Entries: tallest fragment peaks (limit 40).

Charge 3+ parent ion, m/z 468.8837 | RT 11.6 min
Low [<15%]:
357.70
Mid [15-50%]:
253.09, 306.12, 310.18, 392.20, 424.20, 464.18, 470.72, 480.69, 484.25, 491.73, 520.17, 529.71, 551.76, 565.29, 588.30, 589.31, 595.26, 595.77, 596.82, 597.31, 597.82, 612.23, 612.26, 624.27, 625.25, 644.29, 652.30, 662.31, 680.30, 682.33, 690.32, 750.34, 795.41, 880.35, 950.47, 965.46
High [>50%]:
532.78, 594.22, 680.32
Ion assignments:
ion	m/z
y2+ +YK	310.18
y5+ +GPT	565.29
y6+ +D	680.32
y9+ +DGL	965.46
y10++ +H	551.76
y12++ +NS	652.30
b6+	612.23
y6-H2O+	662.31
b6-H2O+	594.22
b9-NH3+	880.35
Putative IDs:
- TNSHDGLDGPTYK (confident, 99%)
Modifications: none
Molecular formula: C59H89N17O23
Calculated monoisotopic mass: 1403.6317 Da
Share of listed intensity explained: 37%
Bonds covered: 7 of 12
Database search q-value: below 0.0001
Protein: Proteasome activator complex subunit 3 (PSME3, P61289)
Position in protein: 73-85
Observed mass: 1403.629 Da
Cleavage: one end was not made by the enzyme

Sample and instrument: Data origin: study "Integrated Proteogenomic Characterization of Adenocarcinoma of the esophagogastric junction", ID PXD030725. Derived from Homo sapiens. Proteomic and phosphoproteomic profiling of esophagogastric junction adenocarcinoma tumors and paired normal adjacent tissues from patients. The design supports tumor versus normal adjacent tissue comparisons and comparison of proteomic subtypes among tumors. The sample: material: esophagogastric junction tissue. Digestion of the proteins employed trypsin. Measured on autoflex.